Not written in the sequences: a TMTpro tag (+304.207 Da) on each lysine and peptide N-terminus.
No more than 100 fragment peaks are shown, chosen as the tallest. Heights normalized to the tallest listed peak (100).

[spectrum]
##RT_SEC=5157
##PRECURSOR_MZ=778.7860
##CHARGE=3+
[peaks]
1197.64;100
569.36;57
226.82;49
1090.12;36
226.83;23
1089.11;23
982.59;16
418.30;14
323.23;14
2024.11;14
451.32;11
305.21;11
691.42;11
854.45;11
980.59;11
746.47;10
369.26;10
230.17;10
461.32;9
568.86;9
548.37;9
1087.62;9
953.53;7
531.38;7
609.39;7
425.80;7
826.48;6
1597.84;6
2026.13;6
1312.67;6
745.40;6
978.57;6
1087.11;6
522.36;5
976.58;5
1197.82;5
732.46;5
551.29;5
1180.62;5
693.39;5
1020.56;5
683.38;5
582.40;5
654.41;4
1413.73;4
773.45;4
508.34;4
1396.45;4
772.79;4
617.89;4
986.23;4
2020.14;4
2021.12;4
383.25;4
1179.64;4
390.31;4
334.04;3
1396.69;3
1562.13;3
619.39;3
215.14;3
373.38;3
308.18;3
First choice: KIATDPFVGNLTFFR (firm)
Calculated monoisotopic mass: 2333.3393 Da
Matched intensity: 41%
Bond coverage: 9 of 14
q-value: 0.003
Observed mass: 2333.336 Da
Order not fixed by the main ion series: G9-N10, L11-R15
Assigned peaks:
mz,ion
305.21,cleaved tag
369.26,b_1++
425.80,b_2++
461.32,b_3++
569.36,b_5++
617.89,b_6++
683.38,y_5+
691.42,b_7++
772.79,parent-H2O+++
826.48,b_10++
854.45,y_7+
953.53,y_8+
1179.64,y_10-H2O+
1180.62,y_10-NH3+
1197.64,y_10+
1312.67,y_11+
1396.69,y_12-NH3+
1413.73,y_12+
1597.84,y_14+

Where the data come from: Proteins were digested with trypsin. The data come from Orbitrap Fusion Lumos.